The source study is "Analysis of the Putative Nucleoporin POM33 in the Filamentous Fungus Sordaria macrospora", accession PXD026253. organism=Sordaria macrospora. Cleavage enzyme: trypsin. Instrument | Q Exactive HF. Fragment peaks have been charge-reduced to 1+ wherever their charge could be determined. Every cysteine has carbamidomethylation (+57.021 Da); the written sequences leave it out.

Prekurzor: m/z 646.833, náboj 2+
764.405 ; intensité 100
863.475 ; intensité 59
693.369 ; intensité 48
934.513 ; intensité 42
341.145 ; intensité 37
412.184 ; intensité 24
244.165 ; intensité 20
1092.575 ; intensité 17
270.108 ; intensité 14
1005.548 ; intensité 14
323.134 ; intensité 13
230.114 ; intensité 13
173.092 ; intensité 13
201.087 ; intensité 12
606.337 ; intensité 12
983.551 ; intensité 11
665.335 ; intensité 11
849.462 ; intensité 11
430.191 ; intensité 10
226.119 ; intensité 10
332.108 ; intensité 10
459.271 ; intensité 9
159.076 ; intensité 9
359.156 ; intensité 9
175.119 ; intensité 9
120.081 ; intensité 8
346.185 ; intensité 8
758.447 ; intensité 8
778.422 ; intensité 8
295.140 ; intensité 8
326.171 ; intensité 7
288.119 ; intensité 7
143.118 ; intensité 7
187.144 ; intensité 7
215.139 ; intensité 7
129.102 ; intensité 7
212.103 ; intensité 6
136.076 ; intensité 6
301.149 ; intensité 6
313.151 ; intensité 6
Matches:
1. EASAAVASFINGR | very strong, 99%
Chemical formula: C55H89N17O19 | Monoisotopic mass: 1291.6521 Da | Explained intensity: 76% | Backbone bonds with an ion: 10 of 12 | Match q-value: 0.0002 | Source protein: Elongation factor 3 (SMACR_03040, A0A8S8ZNZ7) | Species: Sordaria macrospora | Observed mass: 1291.651 Da
Fragment assignments: 120.081: imm(F), 159.076: internal-AS, 173.092: a2, 175.119: y1, 201.087: b2, 212.103: internal-ASA-H2O, 230.114: internal-ASA, 270.108: b3-H2O, 288.119: b3, 301.149: internal-ASAA, 341.145: b4-H2O, 346.185: y3, 359.156: b4, 412.184: b5-H2O, 430.191: b5, 459.271: y4, 606.337: y5, 693.369: y6, 764.405: y7, 863.475: y8, 934.513: y9, 1005.548: y10, 1092.575: y11